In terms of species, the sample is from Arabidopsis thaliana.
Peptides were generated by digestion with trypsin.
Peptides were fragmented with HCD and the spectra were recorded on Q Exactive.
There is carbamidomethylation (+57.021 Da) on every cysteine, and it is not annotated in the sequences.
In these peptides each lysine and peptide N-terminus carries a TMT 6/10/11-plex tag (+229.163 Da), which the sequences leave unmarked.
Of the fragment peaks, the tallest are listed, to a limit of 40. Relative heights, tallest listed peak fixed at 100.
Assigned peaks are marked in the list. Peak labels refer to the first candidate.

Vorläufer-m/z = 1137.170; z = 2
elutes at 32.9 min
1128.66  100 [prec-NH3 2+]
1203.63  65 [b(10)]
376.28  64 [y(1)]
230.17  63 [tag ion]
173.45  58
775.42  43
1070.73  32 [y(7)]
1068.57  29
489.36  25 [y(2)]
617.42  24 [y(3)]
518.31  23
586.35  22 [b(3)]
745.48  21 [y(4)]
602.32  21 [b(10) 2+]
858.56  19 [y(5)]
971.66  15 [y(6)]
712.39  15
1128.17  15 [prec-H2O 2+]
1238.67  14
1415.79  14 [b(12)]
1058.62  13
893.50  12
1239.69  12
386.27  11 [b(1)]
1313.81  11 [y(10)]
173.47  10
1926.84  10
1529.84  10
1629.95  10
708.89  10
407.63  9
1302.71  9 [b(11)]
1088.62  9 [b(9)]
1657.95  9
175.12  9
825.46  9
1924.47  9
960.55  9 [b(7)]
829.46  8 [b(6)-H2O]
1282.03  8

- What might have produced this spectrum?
  RAEGGFLGADVILQQLK
Estimated confidence: 99%